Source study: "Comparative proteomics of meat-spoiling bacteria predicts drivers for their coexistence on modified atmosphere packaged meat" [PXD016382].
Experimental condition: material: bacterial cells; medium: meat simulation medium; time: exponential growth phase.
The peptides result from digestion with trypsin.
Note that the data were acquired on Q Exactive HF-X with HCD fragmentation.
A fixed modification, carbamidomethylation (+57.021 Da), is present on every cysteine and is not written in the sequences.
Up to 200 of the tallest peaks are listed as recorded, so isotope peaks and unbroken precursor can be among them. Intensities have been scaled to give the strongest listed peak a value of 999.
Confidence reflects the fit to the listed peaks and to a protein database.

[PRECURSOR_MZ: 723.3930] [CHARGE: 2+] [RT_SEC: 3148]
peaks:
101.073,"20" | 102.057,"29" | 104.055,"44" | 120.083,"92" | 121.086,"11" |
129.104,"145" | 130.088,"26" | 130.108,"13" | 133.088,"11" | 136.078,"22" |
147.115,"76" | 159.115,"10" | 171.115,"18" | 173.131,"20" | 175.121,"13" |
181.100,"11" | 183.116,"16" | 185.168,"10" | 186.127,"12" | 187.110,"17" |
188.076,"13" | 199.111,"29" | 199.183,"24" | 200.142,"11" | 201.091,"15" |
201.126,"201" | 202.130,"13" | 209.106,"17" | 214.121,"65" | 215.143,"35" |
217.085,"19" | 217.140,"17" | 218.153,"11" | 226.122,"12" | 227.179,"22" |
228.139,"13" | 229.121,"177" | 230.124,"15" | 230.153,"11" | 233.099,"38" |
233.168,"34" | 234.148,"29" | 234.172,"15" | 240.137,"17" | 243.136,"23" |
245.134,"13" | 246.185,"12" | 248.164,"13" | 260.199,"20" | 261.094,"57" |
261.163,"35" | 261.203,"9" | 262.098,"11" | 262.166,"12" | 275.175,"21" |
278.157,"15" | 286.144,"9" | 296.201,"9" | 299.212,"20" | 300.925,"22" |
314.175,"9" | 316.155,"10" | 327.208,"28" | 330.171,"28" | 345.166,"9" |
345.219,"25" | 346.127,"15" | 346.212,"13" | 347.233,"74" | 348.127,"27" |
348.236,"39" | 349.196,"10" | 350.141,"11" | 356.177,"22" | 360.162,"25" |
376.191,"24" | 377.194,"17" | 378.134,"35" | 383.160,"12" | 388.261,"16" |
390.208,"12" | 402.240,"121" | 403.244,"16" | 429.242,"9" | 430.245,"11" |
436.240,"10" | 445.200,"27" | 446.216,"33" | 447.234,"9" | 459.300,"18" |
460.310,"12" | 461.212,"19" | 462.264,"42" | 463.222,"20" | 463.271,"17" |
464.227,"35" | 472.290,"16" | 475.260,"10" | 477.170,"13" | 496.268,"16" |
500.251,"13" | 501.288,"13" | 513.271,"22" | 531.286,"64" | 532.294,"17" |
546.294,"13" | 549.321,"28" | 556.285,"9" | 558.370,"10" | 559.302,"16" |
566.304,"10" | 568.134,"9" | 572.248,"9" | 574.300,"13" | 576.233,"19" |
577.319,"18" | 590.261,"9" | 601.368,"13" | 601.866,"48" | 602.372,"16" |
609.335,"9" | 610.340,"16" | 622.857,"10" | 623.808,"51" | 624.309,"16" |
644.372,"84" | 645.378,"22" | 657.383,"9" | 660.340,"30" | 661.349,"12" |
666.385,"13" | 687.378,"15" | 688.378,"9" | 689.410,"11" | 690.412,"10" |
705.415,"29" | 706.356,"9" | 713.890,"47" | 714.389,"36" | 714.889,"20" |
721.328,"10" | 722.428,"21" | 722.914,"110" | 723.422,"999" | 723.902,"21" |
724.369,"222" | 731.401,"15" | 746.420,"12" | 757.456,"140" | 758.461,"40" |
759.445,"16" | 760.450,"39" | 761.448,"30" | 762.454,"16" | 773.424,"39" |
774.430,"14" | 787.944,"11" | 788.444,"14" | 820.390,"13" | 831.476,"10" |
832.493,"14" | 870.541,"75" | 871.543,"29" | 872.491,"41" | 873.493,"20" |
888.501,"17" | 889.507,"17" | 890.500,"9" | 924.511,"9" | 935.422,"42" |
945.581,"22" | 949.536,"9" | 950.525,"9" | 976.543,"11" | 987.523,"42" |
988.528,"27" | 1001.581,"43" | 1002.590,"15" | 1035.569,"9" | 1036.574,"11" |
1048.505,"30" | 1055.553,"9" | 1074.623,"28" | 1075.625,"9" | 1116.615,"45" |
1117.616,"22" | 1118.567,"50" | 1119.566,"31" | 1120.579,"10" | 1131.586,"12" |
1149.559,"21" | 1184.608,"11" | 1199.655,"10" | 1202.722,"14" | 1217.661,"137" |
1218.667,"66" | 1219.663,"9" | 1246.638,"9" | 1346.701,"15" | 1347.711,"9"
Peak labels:
102.06	immonium E
104.06	immonium M
129.10	y1-H2O
130.09	y1-NH3
130.11	y1-H2O isotope
147.12	y1
201.13	a2
202.13	a2 isotope
229.12	b2
230.12	b2 isotope
230.15	y2-H2O
248.16	y2
314.18	y6-NH3^2+
327.21	y3-H2O
330.17	b3
345.22	y3
346.13	internal ETD
348.13	internal TDM
360.16	internal DMI
402.24	y4
403.24	y4 isotope
445.20	b4
461.21	internal TDMI
477.17	internal ETDM
513.27	y5-H2O
531.29	y5
609.34	y11^2+
644.37	y6
645.38	y6 isotope
757.46	y7
758.46	y7 isotope
870.54	y8
871.54	y8 isotope
1001.58	y9
1002.59	y9 isotope
1116.62	y10
1117.62	y10 isotope
1199.66	y11-H2O
1217.66	y11
1218.67	y11 isotope
1219.66	y11 2nd isotope
1346.70	y12
1347.71	y12 isotope
Likeliest peptide: VETDMILLEGPTK
Certainty: 99%
Modifications: none | Molecular formula: C63H108N14O22S | Calculated monoisotopic mass: 1444.7483 Da | Precursor error: +16.0 ppm | Bond coverage: 12 of 12 | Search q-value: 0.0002 | Protein: UDP-N-acetylglucosamine 1-carboxyvinyltransferase (murA, A0AAW9K6L0) | Protein positions: 348-360 | Protein's organism: Carnobacterium maltaromaticum | Residues whose order the peaks leave open: none
Likely co-fragmented peptide: GGVIMDVINAEQAK, 2+, precursor 722.89. Ions: b3 214.12, y2 218.15, y3 346.21, y4 475.26, y5 546.29, y6 660.34, y7 773.42, y8 872.49, y9 987.52, y10 1118.57